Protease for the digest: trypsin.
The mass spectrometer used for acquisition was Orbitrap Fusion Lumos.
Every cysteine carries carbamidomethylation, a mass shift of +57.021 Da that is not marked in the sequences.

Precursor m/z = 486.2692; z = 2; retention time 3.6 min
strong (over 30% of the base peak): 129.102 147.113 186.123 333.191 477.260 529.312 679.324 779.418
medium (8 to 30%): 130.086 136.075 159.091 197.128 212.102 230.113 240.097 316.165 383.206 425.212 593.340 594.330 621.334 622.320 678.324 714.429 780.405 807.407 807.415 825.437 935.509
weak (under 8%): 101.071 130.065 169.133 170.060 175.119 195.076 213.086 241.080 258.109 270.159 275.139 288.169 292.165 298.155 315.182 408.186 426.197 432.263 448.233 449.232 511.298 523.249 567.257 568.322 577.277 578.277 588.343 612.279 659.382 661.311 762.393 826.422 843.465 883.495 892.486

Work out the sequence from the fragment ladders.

Precursor neutral mass is 970.524 Da (m/z 486.2692, charge state 2+).

Beginning at water plus a proton (19.018), read the y ions from the C-terminus:
y1 147.113: +128.095 = K
y2 333.191: +186.078 = W
y3 432.263: +99.072 = V
y4 529.312: +97.049 = P
y6 714.429: +185.117 = a gap, perhaps G + K
y7 843.465: +129.036 = E
Remainder from the last y ion to MH+: 128.07 = Q

b-ion series, N-terminus onward, starting at 1.007 (a proton):
b2 258.109: +257.102 = a gap, perhaps A + W, or C(+57.02) + P, or E + Q
b? 825.437: +567.328 = residues not identified by this step
Spacing between the final b ion and MH+ minus water: 128.08 = K

What the steps support is QE[185.117 Da]PVWK; they leave the rest open.

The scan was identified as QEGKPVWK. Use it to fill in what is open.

GK accounts for the 185.117 gap (calc. 185.116).
Peptide mass: 970.524 Da (calculated).

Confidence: 99%
Interpreted peaks: 101.071 is a(1), 129.102 is y(1)-18, 130.086 is y(1)-17, 147.113 is y(1), 159.091 is W immonium, 169.133 is PV-28 internal, 186.123 is GK internal, 197.128 is PV internal, 230.113 is a(2), 240.097 is b(2)-18, 241.080 is b(2)-17, 258.109 is b(2), 315.182 is y(2)-18, 316.165 is y(2)-17, 333.191 is y(2), 383.206 is PVW internal, 425.212 is b(4)-18, 426.197 is b(4)-17, 432.263 is y(3), 477.260 is precursor-18^2, 511.298 is y(4)-18, 523.249 is b(5)-17, 529.312 is y(4), 621.334 is b(6)-18, 622.320 is b(6)-17, 714.429 is y(6), 807.415 is b(7)-18, 825.437 is b(7), 843.465 is y(7)